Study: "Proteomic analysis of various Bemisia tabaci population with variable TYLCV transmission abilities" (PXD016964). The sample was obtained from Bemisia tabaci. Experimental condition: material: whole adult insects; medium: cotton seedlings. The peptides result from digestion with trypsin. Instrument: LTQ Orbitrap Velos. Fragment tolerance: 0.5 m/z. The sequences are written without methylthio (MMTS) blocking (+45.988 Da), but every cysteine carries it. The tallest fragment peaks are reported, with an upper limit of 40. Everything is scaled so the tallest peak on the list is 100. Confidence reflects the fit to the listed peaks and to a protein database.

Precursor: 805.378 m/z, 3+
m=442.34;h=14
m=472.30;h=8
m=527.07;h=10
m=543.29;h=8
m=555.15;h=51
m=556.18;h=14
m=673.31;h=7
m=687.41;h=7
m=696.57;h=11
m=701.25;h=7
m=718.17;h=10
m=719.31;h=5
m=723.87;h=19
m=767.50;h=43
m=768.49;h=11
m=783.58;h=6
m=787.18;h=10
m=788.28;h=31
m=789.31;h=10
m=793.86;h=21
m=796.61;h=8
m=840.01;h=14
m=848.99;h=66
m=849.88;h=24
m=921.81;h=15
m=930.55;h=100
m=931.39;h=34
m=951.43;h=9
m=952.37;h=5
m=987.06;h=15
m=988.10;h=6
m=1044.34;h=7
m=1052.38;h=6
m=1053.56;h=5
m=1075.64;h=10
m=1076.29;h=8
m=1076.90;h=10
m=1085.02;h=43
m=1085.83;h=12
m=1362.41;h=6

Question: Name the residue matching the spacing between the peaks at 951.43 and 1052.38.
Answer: A residue mass of 101.05, that of threonine (T), matches the observed gap of 100.95.

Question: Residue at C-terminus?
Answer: Lysine, K.

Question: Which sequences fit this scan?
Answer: (pyro)-QTDNLYYSHQETYTSKPEVK - 99%

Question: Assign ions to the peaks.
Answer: 472.30 -> y(4) | 687.41 -> y(6) +SK | 788.28 -> y(7) +T | 951.43 -> y(8) +Y | 1052.38 -> y(9) +T | 767.50 -> y(13) 2+ | 848.99 -> y(14) 2+ +Y | 930.55 -> y(15) 2+ +Y | 987.06 -> y(16) 2+ +L | 1044.34 -> y(17) 2+ +N | 696.57 -> y(17) 3+ | 555.15 -> b(5) | 718.17 -> b(6) +Y | 1362.41 -> b(11) | 1085.02 -> b(18) 2+ | 840.01 -> y(14)-H2O 2+ | 701.25 -> b(6)-NH3 | 527.07 -> y(9) 2+ or a(5) | 921.81 -> y(15)-NH3 2+ or y(15)-H2O 2+ | 556.18 -> b(5) iso1 | 719.31 -> b(6) iso1 | 789.31 -> y(7) iso1 | 952.37 -> y(8) iso1

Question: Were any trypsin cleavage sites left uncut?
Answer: No missed cleavages.

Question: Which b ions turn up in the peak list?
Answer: b5, b6, b11 and b18.

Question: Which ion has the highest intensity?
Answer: At m/z 930.55 the ion is y(15) 2+, which denotes the last 15 residues (YYSHQETYTSKPEVK), charge 2+.